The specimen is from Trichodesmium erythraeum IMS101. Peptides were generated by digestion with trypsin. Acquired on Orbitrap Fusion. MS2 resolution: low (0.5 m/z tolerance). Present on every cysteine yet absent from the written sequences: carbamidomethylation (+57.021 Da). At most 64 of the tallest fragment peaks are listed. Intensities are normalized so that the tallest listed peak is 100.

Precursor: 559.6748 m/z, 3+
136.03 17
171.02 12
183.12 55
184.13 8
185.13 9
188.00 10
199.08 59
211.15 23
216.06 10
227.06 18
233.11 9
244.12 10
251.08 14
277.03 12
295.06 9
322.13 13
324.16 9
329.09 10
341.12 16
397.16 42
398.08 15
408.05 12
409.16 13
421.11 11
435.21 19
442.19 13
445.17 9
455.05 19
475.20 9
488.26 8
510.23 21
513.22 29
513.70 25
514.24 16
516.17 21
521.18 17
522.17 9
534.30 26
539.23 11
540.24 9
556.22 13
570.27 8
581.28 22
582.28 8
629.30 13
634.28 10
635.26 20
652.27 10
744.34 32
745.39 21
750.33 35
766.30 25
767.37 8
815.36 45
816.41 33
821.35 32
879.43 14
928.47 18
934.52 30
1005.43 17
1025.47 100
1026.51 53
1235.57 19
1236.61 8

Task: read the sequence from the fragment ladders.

Precursor record: m/z 559.6748 | charge 3+ | neutral mass 1676.003 Da.

y ladder from the C-terminus, baseline water + proton = 19.018:
y? 397.16: +378.14 = an open gap
y? 510.23: +113.07 = L/I
y? 581.28: +71.05 = A
y? 744.34: +163.06 = Y
y? 815.36: +71.02 = A
y? 928.47: +113.11 = L/I
y? 1025.47: +97.00 = P
y? 1235.57: +210.10 = possibly L/I + P
Gap between the last y ion and the whole peptide (MH+): 441.44 = an open gap

Start at 1.007 (a proton) and follow the b series from the N-terminus:
b2 227.06: +226.05 = possibly E + P, or L/I + L/I
b3 341.12: +114.06 = N
b4 442.19: +101.07 = T
b5 539.23: +97.04 = P
b6 652.27: +113.04 = L/I

What the steps support is [226.05]NTPLPLAYAL[378.14]; they leave the rest open. Leu and Ile weigh the same, so both are written L.

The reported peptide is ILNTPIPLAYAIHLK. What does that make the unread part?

The gap of 226.05 is IL, calculated 226.168.
The gap of 378.14 is HLK, calculated 378.238.
Calculated mass 1676.003 Da; observed 1676.003 Da.

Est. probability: 99%
Interpreted peaks: 136.03 = Imm-Y, 199.08 = a2, 227.06 = b2, 341.12 = b3, 397.16 = y3, 398.08 = y3 M+1, 408.05 = y7^2+, 442.19 = b4, 510.23 = y4, 513.22 = y9^2+, 521.18 = b5-18, 539.23 = b5, 570.27 = y10^2+, 581.28 = y5, 582.28 = y5 M+1, 634.28 = b6-18, 635.26 = b6-17, 652.27 = b6, 744.34 = y6, 815.36 = y7, 928.47 = y8, 1025.47 = y9, 1026.51 = y9 M+1, 1235.57 = y11, 1236.61 = y11 M+1